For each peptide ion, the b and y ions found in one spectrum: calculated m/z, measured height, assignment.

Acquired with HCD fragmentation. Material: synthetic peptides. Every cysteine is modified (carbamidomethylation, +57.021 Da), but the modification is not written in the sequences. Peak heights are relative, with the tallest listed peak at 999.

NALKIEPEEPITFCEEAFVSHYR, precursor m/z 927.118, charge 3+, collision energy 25
175.1190 80 y1
186.0873 120 b2
299.1714 360 b3
338.1823 110 y2
404.7086 30 y6++
427.2664 80 b4
440.2272 40 y7++
475.2412 100 y3
512.7691 90 b9++
540.3504 300 b5
561.2955 110 b10++
562.2732 410 y4
569.2698 30 y9++
649.2852 130 y10++
661.3416 200 y5
668.3614 160 b12++
669.3930 450 b6
722.8193 190 y11++
773.3432 340 y12++
808.4100 290 y6
821.9109 30 b14++
878.4116 569 y14++
879.4471 260 y7
886.4322 30 b15++
942.9329 120 y15++
950.9535 70 b16++
986.4720 150 b17++
1007.4542 30 y16++
1008.4897 200 y8
1024.5310 519 b9
1055.9806 999 y17++
1060.0062 110 b18++
1109.5404 80 b19++
1120.5018 639 y18++
1137.5323 210 y9
1153.0565 30 b20++
1177.0439 629 y19++
1221.5859 30 b21++
1234.6677 200 b11
1241.0914 350 y20++
1297.5630 280 y10
1335.7155 90 b12
1444.6315 150 y11
1482.7838 20 b13
1545.6791 150 y12

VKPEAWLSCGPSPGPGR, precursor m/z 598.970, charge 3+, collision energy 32
175.1190 60 y1
228.1707 140 b2
242.1373 270 y5++
285.6534 20 y6++
329.1932 90 y3
334.1797 140 y7++
356.1949 10 b6++
362.6905 50 y8++
386.2146 160 y4
412.7369 20 b7++
442.7058 80 y9++
483.2674 999 y5
486.2218 20 y10++
525.3031 20 b5
542.7639 10 y11++
570.2994 220 y6
613.3054 20 b11++
667.3522 519 y7
711.3824 120 b6
724.3737 480 y8
784.3698 40 y15++
824.4665 80 b7
884.4043 190 y9
911.4985 50 b8
971.4363 220 y10
1071.5292 30 b9
1084.5204 50 y11
1128.5507 70 b10
1270.5997 20 y12
1341.6368 20 y13

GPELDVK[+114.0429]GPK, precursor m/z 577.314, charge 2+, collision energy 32
147.1128 20 y1
155.0815 549 b2
244.1656 90 y2
284.1241 769 b3
301.1870 470 y3
397.2082 90 b4
512.2351 80 b5
543.3250 360 y4
548.8035 410 y9++
611.3035 40 b6
642.3933 360 y5
757.4203 999 y6
853.4414 80 b7
870.5043 799 y7
910.4629 60 b8
999.5469 500 y8

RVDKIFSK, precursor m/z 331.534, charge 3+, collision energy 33
147.1128 490 y1
234.1448 909 y2
256.1768 190 b2
306.6950 90 b5++
371.2037 999 b3
380.2292 20 b6++
381.2133 490 y3
423.7452 10 b7++
494.2973 70 y4
499.2987 699 b4
612.3828 40 b5

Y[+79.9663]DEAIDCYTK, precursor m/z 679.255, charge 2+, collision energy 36
147.1128 509 y1
248.1605 470 y2
359.0639 549 b2
411.2238 300 y3
488.1065 310 b3
559.1436 70 b4
571.2545 599 y4
686.2814 999 y5
799.3655 589 y6
870.4026 460 y7
999.4452 240 y8

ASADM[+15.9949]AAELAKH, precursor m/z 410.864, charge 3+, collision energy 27
156.0768 999 y1
159.0764 689 b2
234.6501 60 y4++
284.1717 180 y2
299.1714 30 y5++
334.6899 60 y6++
345.1405 40 b4
355.2088 220 y3
370.2085 100 y7++
443.7262 370 y8++
468.2929 180 y4
492.1759 80 b5
501.2397 549 y9++
536.7582 559 y10++
563.2130 60 b6
580.2742 420 y11++
597.3355 200 y5
668.3726 210 y6
739.4097 200 y7
886.4451 30 y8
1001.4720 20 y9

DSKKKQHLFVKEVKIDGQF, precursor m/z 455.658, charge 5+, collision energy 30
166.0863 999 y1
203.0663 50 b2
294.1792 50 b5++
322.5224 50 b8+++
331.1612 30 b3
358.2085 40 b6++
371.5452 90 b9+++
404.5680 60 b10+++
426.7379 280 b7++
459.2562 60 b4
483.2800 410 b8++
490.2805 190 b12+++
523.3033 200 b13+++
532.2928 20 y9++
556.8142 360 b9++
566.0016 250 b14+++
587.3511 40 b5
603.6964 549 b15+++
606.3484 440 b10++
642.0387 110 b16+++
661.0458 230 b17+++
670.3959 130 b11++
734.9172 100 b12++
784.4514 90 b13++
806.4407 20 y7
848.4988 40 b14++
852.4686 30 b7
905.0409 40 b15++
1211.6896 20 b10

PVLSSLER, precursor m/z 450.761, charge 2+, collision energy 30
175.1190 70 y1
197.1284 350 b2
310.2125 40 b3
397.2445 10 b4
417.2456 20 y3
504.2776 70 y4
591.3097 360 y5
704.3937 999 y6
803.4622 270 y7

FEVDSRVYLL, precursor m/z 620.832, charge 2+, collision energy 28
132.1019 100 y1
245.1860 180 y2
277.1183 739 b2
367.6770 20 b6++
376.1867 40 b3
408.2493 10 y3
417.2112 60 b7++
491.2137 20 b4
498.7429 80 b8++
555.2849 30 b9++
663.4188 30 y5
734.3468 90 b6
750.4509 300 y6
833.4152 260 b7
865.4778 490 y7
964.5462 999 y8
996.4785 460 b8
1093.5887 150 y9
1109.5626 170 b9

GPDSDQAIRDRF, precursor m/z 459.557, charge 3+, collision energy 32
155.0815 110 b2
166.0863 130 y1
270.1085 40 b3
322.1874 60 y2
389.2219 20 y6++
453.2512 270 y7++
510.7647 90 y8++
554.2807 579 y9++
611.7942 999 y10++
660.3206 20 y11++

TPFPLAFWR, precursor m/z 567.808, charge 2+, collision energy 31
175.1190 30 y1
199.1077 190 b2
346.1761 140 b3
361.1983 10 y2
395.2239 320 y6++
443.2289 10 b4
468.7581 140 y7++
508.2667 60 y3
517.2845 50 y8++
579.3038 130 y4
692.3879 140 y5
789.4406 999 y6
936.5090 280 y7
1033.5618 20 y8

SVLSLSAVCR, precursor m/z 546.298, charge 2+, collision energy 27
175.1190 50 y1
187.1077 809 b2
300.1918 240 b3
335.1496 90 y2
353.1892 80 y6++
387.2238 140 b4
434.2180 180 y3
453.2473 180 y8++
500.3079 30 b5
505.2551 280 y4
587.3399 10 b6
592.2872 999 y5
705.3712 410 y6
792.4033 899 y7
905.4873 609 y8

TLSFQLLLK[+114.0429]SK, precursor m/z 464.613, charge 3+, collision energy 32
147.1128 40 y1
215.1390 190 b2
234.1448 180 y2
295.1870 40 y4++
302.1711 70 b3
351.7291 20 y5++
449.2395 30 b4
476.2827 639 y3
577.2980 150 b5
589.3668 999 y4
690.3821 90 b6
702.4509 460 y5
815.5349 220 y6
943.5935 100 y7
1090.6619 20 y8

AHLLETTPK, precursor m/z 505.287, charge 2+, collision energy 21
147.1128 30 y1
209.1033 959 b2
244.1656 200 y2
322.1874 420 b3
345.2133 40 y3
435.2714 80 b4
446.2609 110 y4
469.7689 380 y8++
564.3140 100 b5
575.3035 120 y5
665.3617 30 b6
688.3876 460 y6
766.4094 110 b7
801.4716 999 y7